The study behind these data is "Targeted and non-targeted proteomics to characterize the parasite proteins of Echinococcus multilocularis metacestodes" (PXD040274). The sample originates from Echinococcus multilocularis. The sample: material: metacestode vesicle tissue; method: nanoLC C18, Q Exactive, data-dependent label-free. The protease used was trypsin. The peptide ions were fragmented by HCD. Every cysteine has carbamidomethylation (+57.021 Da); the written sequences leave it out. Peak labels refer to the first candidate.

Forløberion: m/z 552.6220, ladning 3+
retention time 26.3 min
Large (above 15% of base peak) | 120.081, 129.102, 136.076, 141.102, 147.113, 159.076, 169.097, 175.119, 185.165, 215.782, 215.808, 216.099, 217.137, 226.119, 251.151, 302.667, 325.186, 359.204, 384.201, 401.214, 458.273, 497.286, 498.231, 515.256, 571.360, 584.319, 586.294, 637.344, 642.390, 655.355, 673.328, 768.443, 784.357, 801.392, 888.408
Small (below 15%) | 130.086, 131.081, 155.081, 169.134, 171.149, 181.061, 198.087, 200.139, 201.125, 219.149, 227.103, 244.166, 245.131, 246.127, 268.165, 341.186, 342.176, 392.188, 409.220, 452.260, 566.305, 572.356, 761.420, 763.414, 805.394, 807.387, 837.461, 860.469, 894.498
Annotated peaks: 673.328 y6, 175.119 y1, 384.201 b3, 401.214 y3, 586.294 y5, 515.256 y4, 655.355 b6, 120.081 imm F, 637.344 b6-H2O, 768.443 b7, 251.151 internal HI, 216.099 internal SQ, 584.319 b5, 497.286 b4, 784.357 y7-NH3, 159.076 internal SA, 498.231 y4-NH3, 888.408 y8, 801.392 y7, 131.081 internal SA-CO, 201.125 internal IS, 198.087 internal SQ-H2O, 409.220 internal HISA, 219.149 a2, 837.461 b8-H2O, 566.305 b5-H2O, 392.188 y7-H2O 2+, 227.103 internal PE
ID: FVHISALSQSANPER
Confidence: 99%
Close rivals: n/a
Monoisotopic mass: 1654.8427 Da
Error: +0.9 ppm
Share of listed intensity explained: 54%
Backbone bonds with an ion: 11 of 14
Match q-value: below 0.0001
Organism: Echinococcus multilocularis
Observed mass: 1654.844 Da
Residues the ladder does not order: F1-H3, P13-E14